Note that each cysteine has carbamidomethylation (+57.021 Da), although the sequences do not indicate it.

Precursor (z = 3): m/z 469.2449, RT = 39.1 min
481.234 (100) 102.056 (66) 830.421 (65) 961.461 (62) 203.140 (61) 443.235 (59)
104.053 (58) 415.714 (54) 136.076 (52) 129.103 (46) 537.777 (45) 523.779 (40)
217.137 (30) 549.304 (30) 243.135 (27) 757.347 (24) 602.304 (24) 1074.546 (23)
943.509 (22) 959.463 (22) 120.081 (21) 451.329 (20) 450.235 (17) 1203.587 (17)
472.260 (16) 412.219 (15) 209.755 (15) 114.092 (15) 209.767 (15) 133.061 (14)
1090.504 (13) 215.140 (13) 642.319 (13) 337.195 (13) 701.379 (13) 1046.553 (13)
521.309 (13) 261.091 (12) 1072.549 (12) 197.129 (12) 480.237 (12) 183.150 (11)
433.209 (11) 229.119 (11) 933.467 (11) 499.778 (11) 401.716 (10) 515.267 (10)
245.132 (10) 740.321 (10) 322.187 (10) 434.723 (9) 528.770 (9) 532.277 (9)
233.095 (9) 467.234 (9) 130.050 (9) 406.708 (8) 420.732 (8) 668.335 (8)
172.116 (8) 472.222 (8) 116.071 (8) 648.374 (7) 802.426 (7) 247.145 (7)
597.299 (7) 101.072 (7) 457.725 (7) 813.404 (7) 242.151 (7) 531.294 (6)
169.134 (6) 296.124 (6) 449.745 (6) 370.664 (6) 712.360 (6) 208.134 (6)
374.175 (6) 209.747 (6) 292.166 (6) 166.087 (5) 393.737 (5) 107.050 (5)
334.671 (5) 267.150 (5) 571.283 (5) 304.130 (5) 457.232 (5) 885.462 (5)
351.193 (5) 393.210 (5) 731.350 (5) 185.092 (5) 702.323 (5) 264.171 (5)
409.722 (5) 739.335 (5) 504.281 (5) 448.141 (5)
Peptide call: KMRGEVEMLELA
Certainty: 0.99
Competing matches: nothing close
Precursor error: +1.7 ppm
Cleavages seen: 7 of 11
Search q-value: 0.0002
Protein: ATP synthase F(0) complex subunit e, mitochondrial (BOX15_Mlig030367g1, A0A267ED44)
Neutral mass: 1404.713 Da
Peaks accounted for:
| m/z | ion |
|---|---|
| 203.140 | y2+ |
| 933.467 | y8+ |
| 602.304 | b5+ |
| 701.379 | b6+ |
| 351.193 | b6++ |
| 830.421 | b7+ |
| 415.714 | b7++ |
| 961.461 | b8+ |
| 481.234 | b8++ |
| 1074.546 | b9+ |
| 537.777 | b9++ |
| 1203.587 | b10+ |
| 406.708 | b7-H2O++ |
| 528.770 | b9-H2O++ |
| 802.426 | a7+ |
| 1046.553 | a9+ |
| 374.175 | internal-EML |
| 102.056 | imm. E |
| 104.053 | imm. M |

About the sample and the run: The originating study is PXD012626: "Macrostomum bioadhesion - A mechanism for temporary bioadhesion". Sampled organism(s): Macrostomum lignano. Conditions of this sample: strain: DV1; material: tail tissue; extract: deglycosylated. The peptides come from proteins digested with Lys-N. Mass spectrometer: Q Exactive. Fragmentation method: HCD.